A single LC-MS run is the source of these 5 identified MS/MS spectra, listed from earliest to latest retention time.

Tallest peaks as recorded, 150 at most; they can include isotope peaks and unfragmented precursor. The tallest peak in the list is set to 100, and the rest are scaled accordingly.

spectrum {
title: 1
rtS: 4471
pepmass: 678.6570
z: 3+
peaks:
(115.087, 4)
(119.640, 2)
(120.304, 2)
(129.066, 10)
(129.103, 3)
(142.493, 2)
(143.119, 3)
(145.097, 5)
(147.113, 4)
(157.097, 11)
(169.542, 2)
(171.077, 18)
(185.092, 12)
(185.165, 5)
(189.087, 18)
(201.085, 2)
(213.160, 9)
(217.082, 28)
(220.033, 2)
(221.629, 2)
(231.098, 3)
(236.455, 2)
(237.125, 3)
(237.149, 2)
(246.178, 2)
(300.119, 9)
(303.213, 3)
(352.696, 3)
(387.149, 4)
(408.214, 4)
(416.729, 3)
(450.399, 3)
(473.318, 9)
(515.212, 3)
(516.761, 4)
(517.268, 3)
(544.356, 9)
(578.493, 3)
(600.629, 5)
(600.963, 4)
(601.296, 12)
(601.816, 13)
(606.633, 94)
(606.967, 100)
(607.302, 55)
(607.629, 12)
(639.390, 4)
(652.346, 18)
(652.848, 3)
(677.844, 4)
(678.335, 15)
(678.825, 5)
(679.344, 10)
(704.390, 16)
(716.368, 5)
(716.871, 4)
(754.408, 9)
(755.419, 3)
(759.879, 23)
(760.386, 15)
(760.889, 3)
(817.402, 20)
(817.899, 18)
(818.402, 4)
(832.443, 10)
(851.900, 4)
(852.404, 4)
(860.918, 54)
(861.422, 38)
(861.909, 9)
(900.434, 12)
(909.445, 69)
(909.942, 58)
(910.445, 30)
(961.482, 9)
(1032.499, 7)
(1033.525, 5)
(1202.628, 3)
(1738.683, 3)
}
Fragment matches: 129.066: int(AG); 129.103: y1-18; 147.113: y1; 157.097: int(PS-28); 185.092: int(PS); 189.087: a2; 201.085: int(AE); 217.082: b2; 300.119: int(DPS); 303.213: y2; 352.696: y6(2+); 387.149: int(PSDS); 408.214: y7-17(2+); 416.729: y7(2+); 473.318: y4; 515.212: int(PSDSQ); 516.761: y9(2+); 544.356: y5; 601.816: y11(2+); 606.633: y17(3+); 606.967: y17(3+)+i; 607.302: y17(3+)+2i; 652.346: y12(2+); 652.848: y12(2+)+i; 704.390: y6; 716.368: y13(2+); 716.871: y13(2+)+i; 759.879: y14(2+); 760.386: y14(2+)+i; 760.889: y14(2+)+2i; 817.402: y15(2+); 817.899: y15(2+)+i; 818.402: y15(2+)+2i; 832.443: y7; 851.900: y16-18(2+); 852.404: y16-17(2+); 860.918: y16(2+); 861.422: y16(2+)+i; 900.434: y17-18(2+); 909.445: y17(2+); 909.942: y17(2+)+i; 910.445: y17(2+)+2i; 961.482: y8; 1202.628: y11
Top hit: TDPSDSQTGLAEQC(cam)AGIRK
How sure: 0.99
Mods: carbamidomethylation on C14 | Formula: C81H136N26O33S | Calculated mass: 2032.9484 Da | Bond coverage: 15 of 18 | Precursor neutral mass: 2032.949 Da

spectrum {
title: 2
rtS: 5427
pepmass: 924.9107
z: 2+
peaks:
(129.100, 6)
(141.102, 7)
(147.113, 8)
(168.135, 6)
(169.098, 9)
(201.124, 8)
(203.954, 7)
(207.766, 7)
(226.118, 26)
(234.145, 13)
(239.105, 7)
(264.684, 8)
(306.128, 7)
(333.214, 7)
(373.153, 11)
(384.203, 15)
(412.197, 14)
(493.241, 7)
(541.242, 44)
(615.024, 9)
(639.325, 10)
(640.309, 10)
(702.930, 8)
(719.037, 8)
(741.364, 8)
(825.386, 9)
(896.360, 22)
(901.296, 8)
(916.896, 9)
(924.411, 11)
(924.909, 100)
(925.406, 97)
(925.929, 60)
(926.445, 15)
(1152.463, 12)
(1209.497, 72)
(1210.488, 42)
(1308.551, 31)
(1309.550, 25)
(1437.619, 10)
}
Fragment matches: 129.100: y1-18; 141.102: a2; 147.113: y1; 169.098: b2; 226.118: b3; 234.145: y2; 333.214: y3; 373.153: int(GWQ(deam)); 384.203: a4; 412.197: b4; 493.241: y4; 541.242: b5; 640.309: b6; 825.386: b9; 896.360: y8; 924.909: p(2+); 925.406: p(2+)+i; 1152.463: y11; 1209.497: y12; 1308.551: y13; 1309.550: y13+i; 1437.619: y14
Top hit: PAGWQ(deam)VGGAQGC(cam)GEC(cam)VSK
How sure: 0.90
Mods: deamidation on Q5, carbamidomethylation on C12 and carbamidomethylation on C15 | Formula: C76H117N23O27S2 | Calculated mass: 1847.7931 Da | Bond coverage: 12 of 17 | Precursor neutral mass: 1847.807 Da

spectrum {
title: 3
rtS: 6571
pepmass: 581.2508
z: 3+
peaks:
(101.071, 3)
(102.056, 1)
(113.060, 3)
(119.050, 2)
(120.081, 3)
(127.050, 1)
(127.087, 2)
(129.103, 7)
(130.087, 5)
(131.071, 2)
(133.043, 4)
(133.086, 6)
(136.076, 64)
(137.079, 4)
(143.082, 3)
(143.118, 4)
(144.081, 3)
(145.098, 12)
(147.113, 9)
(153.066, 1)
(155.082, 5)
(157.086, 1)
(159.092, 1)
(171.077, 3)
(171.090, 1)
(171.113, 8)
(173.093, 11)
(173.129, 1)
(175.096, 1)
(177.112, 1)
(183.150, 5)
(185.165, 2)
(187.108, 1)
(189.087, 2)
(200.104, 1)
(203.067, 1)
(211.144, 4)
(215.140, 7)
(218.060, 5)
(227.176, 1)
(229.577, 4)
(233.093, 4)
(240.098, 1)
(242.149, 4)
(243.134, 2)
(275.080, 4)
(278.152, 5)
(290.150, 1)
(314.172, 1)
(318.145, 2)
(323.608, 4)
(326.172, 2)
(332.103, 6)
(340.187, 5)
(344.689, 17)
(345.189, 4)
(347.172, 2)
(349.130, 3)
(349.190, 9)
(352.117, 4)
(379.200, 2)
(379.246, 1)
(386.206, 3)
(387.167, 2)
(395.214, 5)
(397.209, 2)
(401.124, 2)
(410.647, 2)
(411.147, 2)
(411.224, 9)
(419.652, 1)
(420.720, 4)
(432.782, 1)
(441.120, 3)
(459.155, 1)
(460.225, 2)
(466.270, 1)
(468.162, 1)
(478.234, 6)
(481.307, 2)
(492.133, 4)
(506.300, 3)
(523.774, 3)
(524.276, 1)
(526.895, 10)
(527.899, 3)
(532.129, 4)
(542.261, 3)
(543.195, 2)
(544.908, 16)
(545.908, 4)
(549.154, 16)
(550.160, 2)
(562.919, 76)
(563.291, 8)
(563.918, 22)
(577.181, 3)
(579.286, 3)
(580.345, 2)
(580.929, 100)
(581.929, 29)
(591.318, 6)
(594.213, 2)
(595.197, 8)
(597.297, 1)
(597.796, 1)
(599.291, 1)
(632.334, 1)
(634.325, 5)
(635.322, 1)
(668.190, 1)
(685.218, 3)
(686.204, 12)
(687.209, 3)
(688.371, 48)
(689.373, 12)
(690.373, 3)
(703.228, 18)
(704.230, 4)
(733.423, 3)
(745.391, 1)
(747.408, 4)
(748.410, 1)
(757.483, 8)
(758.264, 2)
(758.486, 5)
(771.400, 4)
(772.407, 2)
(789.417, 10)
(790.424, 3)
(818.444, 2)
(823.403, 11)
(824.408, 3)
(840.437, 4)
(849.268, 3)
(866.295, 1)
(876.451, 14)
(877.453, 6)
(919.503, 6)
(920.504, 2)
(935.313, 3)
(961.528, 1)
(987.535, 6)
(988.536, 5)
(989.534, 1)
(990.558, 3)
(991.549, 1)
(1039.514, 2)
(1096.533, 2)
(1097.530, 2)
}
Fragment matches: 102.056: imm. E; 127.087: int(GP-28); 129.103: y1-18; 130.087: y1-17; 133.043: a1; 136.076: imm. Y; 137.079: imm. Y+i; 147.113: y1; 155.082: int(GP); 171.077: int(ST-18); 175.096: y3(2+); 183.150: int(PL-28); 189.087: int(ST); 211.144: int(PL); 215.140: int(LE-28); 218.060: b2; 243.134: int(LE); 275.080: int(NC(cam)); 278.152: y2; 314.172: int(LEA); 318.145: int(PGY); 332.103: b3; 340.187: int(PLE); 344.689: y6(2+); 345.189: y6(2+)+i; 349.190: y3; 386.206: y7-18(2+); 395.214: y7(2+); 411.224: int(PLEA); 460.225: y4-18; 478.234: y4; 492.133: b4; 532.129: b5-17; 542.261: int(PLEAM); 549.154: b5; 550.160: b5+i; 591.318: y5; 597.297: y11(2+); 597.796: y11(2+)+i; 685.218: b7-18; 686.204: b7-17; 687.209: b7-17+i; 688.371: y6; 689.373: y6+i; 690.373: y6+2i; 703.228: b7; 704.230: b7+i; 789.417: y7; 790.424: y7+i; 849.268: b8-17; 866.295: b8; 876.451: y8; 877.453: y8+i; 935.313: b9-18; 1039.514: y9; 1096.533: y10; 1097.530: y10+i
Top hit: C(cam)GNC(cam)GPGYSTPLEAMK
How sure: 0.99
Mods: carbamidomethylation on C1 and carbamidomethylation on C4 | Formula: C71H112N20O25S3 | Calculated mass: 1740.7270 Da | Bond coverage: 14 of 15 | Precursor neutral mass: 1740.731 Da

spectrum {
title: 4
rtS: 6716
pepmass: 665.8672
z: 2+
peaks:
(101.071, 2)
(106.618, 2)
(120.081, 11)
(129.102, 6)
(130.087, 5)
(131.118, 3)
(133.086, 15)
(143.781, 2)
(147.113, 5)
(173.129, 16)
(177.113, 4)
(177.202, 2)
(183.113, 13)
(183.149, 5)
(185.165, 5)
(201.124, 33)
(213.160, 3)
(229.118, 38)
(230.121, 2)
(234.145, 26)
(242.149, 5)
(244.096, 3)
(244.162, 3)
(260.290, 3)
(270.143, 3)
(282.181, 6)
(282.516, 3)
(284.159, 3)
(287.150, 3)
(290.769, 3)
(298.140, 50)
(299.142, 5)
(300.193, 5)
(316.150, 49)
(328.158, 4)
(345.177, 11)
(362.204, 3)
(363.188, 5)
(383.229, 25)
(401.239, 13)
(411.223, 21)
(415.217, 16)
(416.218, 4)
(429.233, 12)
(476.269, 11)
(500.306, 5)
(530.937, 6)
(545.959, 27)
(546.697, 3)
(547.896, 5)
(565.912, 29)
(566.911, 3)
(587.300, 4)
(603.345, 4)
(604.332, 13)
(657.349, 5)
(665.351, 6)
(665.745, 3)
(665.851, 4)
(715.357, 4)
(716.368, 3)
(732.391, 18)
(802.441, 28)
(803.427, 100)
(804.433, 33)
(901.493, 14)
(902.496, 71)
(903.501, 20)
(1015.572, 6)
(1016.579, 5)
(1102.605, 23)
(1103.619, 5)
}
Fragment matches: 101.071: imm. Q; 129.102: y1-18; 130.087: y1-17; 147.113: y1; 185.165: int(LV-28); 201.124: a2; 213.160: int(LV); 229.118: b2; 230.121: b2+i; 234.145: y2; 242.149: int(QL); 282.181: int(SLV-18); 298.140: b3-18; 299.142: b3-18+i; 300.193: int(SLV); 316.150: b3; 345.177: y3-18; 363.188: y3; 401.239: a4; 411.223: b4-18; 415.217: int(DSLV); 416.218: int(DSLV)+i; 429.233: b4; 476.269: y4; 587.300: y5-17; 604.332: y5; 657.349: p-17(2+); 715.357: y6-17; 732.391: y6; 803.427: y7; 804.433: y7+i; 902.496: y8; 903.501: y8+i; 1015.572: y9; 1016.579: y9+i; 1102.605: y10
Top hit: LDSLVAQQLQ(deam)SK
How sure: 0.99
Mods: deamidation on Q10 | Formula: C57H99N15O21 | Calculated mass: 1329.7140 Da | Bond coverage: 10 of 11 | Precursor neutral mass: 1329.720 Da

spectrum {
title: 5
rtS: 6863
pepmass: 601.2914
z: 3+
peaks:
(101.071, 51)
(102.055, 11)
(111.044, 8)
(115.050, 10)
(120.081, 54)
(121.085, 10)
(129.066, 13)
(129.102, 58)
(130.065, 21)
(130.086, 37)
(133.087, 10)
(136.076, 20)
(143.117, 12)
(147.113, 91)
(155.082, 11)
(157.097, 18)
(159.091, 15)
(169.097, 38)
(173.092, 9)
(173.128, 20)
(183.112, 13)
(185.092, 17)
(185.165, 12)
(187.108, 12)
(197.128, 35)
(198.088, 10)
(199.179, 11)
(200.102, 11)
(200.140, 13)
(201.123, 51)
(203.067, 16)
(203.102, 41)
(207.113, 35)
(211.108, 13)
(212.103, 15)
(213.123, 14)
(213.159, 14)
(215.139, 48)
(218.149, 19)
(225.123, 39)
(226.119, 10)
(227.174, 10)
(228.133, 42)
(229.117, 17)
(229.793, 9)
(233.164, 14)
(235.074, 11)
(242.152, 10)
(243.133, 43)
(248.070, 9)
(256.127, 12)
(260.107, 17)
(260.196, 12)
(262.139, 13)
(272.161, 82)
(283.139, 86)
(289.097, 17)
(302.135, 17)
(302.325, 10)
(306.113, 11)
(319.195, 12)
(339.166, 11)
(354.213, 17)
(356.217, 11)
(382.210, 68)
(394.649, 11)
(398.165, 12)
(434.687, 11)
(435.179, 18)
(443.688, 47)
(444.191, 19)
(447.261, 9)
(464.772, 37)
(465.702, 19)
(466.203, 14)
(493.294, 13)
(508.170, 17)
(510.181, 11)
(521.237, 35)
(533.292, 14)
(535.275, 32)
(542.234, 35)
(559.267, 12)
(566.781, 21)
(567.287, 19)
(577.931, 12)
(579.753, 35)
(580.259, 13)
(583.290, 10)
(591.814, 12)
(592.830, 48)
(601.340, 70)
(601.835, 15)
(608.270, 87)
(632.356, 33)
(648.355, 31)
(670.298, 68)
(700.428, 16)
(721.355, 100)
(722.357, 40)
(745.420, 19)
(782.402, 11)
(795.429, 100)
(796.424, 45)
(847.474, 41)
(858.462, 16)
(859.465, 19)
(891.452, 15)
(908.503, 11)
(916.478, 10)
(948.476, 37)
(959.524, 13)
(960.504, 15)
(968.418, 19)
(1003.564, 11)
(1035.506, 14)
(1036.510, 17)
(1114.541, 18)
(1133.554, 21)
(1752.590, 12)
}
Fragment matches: 101.071: imm. Q; 129.102: y1-18; 130.086: y1-17; 147.113: y1; 155.082: b2; 228.133: int(GGI); 262.139: y2; 283.139: b3; 354.213: a4; 382.210: b4; 521.237: y4; 542.234: b5; 566.781: y11(2+); 567.287: y11(2+)+i; 608.270: y5; 670.298: b6; 721.355: y6; 722.357: y6+i; 891.452: y8; 948.476: y9; 968.418: b10; 1035.506: y10; 1036.510: y10+i; 1114.541: y11-18
Top hit: PGQVC(cam)QPSGGILSC(cam)VN(deam)K
How sure: 0.99
Mods: carbamidomethylation on C5, carbamidomethylation on C14 and deamidation on N16 | Formula: C74H124N22O26S2 | Calculated mass: 1800.8499 Da | Bond coverage: 14 of 16 | Precursor neutral mass: 1800.852 Da

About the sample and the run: Origin (species): Homo sapiens. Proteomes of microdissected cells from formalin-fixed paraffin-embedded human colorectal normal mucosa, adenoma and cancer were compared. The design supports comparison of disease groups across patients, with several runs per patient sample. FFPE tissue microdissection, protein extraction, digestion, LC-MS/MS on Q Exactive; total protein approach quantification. Digestion enzyme: trypsin. These are HCD spectra.